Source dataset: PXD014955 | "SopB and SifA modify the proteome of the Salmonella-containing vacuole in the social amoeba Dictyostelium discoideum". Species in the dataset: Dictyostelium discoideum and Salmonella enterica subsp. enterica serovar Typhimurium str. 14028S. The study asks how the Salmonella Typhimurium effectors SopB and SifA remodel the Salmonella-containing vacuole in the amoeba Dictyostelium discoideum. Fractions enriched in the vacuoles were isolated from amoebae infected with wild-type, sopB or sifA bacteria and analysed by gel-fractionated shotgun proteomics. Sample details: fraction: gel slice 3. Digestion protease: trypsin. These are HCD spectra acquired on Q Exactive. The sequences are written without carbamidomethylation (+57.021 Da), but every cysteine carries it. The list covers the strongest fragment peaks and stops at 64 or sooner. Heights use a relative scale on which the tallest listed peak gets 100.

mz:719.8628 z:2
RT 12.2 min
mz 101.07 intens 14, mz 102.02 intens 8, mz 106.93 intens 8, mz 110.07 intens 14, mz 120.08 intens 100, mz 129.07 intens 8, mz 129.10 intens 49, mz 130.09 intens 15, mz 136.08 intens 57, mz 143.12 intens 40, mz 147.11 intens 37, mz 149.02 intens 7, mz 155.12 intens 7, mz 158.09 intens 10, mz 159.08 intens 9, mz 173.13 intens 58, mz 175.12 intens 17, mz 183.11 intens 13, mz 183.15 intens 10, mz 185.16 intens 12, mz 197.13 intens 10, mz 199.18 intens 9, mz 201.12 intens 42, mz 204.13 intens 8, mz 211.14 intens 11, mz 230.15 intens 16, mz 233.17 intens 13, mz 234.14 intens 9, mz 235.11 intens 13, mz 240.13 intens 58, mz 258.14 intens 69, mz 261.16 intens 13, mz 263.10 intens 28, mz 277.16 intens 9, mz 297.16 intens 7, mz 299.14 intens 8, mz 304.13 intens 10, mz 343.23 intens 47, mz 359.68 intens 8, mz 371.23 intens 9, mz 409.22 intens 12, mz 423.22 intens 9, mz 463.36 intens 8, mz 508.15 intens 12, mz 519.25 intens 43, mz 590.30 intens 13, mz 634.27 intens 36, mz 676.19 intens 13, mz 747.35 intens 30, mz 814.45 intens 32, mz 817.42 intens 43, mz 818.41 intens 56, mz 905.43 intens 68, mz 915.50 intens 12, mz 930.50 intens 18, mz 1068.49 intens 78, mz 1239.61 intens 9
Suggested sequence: LSGIYSALDSGNNK, confident
Mods: none
Elemental formula: C61H99N17O23
Matched intensity: 55%
Source protein: N-acetyltransferase, non-catalytic subunit (DDB_G0293234, Q54C34)
Identified fragments:
y1-H2O	129.10
y1-NH3	130.09
immonium Y	136.08
y1	147.11
int(SA)	159.08
a2	173.13
b2-H2O	183.11
b2	201.12
a3	230.15
b3-H2O	240.13
b3	258.14
y2	261.16
int(IY)	277.16
a4	343.23
b4	371.23
y5	519.25
y6	634.27
y7	747.35
y9	905.43
y10	1068.49